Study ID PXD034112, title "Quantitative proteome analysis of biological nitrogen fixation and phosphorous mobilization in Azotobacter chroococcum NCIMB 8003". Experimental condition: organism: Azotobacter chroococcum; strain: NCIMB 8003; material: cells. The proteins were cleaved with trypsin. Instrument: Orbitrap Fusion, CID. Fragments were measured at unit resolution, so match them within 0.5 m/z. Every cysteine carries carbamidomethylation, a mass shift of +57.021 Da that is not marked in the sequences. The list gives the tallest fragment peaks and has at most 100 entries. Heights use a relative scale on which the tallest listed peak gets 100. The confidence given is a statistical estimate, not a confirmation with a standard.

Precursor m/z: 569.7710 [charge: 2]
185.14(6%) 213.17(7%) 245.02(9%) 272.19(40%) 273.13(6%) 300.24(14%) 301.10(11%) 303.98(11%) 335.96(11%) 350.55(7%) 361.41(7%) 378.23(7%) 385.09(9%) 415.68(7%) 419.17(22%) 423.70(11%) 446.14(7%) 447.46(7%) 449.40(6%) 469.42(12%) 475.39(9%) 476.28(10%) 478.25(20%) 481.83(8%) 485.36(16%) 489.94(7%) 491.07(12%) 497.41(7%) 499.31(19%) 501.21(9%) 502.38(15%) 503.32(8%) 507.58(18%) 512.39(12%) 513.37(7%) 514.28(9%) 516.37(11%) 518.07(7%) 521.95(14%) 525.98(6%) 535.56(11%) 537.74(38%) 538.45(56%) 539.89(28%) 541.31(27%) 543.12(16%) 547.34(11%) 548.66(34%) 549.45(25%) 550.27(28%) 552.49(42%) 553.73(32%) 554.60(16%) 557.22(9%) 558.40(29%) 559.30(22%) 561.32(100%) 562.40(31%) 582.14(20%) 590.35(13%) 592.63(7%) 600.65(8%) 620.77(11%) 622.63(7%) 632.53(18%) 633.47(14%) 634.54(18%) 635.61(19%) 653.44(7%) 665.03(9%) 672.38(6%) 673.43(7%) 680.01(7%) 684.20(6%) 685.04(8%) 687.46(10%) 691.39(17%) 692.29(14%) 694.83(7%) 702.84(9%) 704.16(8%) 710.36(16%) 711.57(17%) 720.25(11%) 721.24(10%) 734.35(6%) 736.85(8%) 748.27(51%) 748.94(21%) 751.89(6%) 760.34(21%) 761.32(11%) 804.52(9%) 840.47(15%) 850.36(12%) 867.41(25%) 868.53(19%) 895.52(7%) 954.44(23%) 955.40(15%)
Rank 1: ALDEQYM(+15.99)PR (confidence 98%)
Modified residues: oxidation on M7; Chemical formula: C48H75N13O17S; Theoretical neutral mass: 1137.5125 Da; Precursor error: +13.2 ppm; Share of listed intensity explained: 14%; Bond coverage: 6 of 8; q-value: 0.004; Observed mass: 1137.527 Da; Order not fixed by the main ion series: A1-L2, P8-R9
What each peak is: 272.19 y2 or a3; 867.41 b7; 954.44 y7; 419.17 y3; 582.14 y4; 710.36 y5; 955.40 y7 isotope; 300.24 b3; 850.36 b7-NH3; 720.25 b6; 557.22 b5; 185.14 b2